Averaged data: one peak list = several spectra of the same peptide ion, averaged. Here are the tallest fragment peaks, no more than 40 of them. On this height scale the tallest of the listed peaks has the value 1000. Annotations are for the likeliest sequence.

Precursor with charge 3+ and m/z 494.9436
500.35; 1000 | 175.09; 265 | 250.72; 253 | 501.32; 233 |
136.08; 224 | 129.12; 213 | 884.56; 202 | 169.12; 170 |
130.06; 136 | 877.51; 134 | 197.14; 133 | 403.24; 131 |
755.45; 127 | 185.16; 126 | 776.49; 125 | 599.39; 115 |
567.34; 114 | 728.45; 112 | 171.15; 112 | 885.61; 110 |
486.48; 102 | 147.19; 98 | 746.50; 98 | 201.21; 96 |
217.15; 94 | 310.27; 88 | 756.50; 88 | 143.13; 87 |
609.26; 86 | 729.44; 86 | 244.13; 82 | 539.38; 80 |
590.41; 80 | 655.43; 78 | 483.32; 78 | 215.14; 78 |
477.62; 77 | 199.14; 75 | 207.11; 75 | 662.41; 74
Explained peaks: {"y1 +R": 175.09, "y3 +VE": 403.24, "y4 +P": 500.35, "y4^2": 250.72, "y5 +V": 599.39, "y6 +E": 728.45, "b5": 539.38, "b7 +SE": 755.45, "b8 +E": 884.56, "b11^2 +VPV": 590.41, "b3-NH3": 310.27, "y4 iso1": 501.32, "b8 iso1": 885.61}
Sequences that fit:
  KTPVLSEEVPVER: 0.99
Modifications: none
Order not shown by the fragments: K1-L5, S6-E7

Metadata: This one is from Zea mays. Fragmentation: HCD. Fragments were measured at unit resolution, so match them within 0.5 m/z.